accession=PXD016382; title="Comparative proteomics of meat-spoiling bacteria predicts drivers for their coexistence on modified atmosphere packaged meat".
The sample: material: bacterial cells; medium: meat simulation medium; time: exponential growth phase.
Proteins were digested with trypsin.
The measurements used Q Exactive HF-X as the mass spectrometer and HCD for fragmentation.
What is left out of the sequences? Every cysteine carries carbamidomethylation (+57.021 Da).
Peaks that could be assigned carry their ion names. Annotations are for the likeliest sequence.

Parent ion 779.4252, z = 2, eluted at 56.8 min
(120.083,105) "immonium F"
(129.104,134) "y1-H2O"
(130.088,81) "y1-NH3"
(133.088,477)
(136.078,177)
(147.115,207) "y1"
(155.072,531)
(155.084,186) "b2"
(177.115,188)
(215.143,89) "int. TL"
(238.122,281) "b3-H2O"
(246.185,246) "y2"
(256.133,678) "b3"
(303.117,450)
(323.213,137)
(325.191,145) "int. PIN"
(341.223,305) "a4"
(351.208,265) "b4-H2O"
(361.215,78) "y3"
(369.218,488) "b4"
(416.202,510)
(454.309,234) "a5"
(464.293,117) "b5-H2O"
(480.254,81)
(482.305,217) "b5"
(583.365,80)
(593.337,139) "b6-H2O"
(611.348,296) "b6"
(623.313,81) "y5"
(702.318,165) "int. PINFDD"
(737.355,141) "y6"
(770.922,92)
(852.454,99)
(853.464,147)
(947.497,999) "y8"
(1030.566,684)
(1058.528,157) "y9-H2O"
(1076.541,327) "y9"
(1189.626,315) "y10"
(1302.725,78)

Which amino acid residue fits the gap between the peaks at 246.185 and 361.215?
The observed gap, 115.030, agrees with the residue mass of aspartate (D), 115.027.

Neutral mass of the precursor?
1556.836 Da, found by subtracting 1.00728 from the m/z and multiplying the difference by 2.

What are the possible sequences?
PGTLLEPINFDDVK, probability 99%

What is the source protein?
Pyruvate carboxylase (CNY62_02285, A0A1D2LTM3, Brochothrix thermosphacta), residues 944 to 957 (other genes whose proteins hold it: 1).